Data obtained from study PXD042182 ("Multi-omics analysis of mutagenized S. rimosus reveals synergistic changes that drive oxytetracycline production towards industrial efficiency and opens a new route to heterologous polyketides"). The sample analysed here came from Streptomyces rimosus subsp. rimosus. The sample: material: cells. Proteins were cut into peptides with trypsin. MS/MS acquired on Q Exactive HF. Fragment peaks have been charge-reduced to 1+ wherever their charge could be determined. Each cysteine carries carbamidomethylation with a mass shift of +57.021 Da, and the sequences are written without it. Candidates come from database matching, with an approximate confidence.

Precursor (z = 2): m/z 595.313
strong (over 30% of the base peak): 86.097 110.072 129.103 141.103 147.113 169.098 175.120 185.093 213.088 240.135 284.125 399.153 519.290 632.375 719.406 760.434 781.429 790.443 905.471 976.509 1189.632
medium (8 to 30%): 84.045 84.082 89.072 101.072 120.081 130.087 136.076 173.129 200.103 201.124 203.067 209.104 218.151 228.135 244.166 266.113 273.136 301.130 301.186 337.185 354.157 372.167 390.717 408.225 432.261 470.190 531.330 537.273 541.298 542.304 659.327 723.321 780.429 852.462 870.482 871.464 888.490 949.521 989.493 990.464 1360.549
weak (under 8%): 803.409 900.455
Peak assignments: 632.375 is y6, 760.434 is y7, 284.125 is b3-18, 519.290 is y5, 175.120 is y1, 86.097 is Imm-L/I, 888.490 is y8, 871.464 is y8-17, 870.482 is y8-18, 203.067 is b2, 101.072 is Imm-Q, 84.045 is Imm-Q-17, 432.261 is y4
Best candidate: SDVQQLSGTVR
Chance of being right: 0.99
Elemental formula: C48H84N16O19 | Calculated mass: 1188.6099 Da | Matched intensity: 23% | Backbone bonds with an ion: 7 of 10 | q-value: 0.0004 | Order taken from the database: S1-D2, G8-V10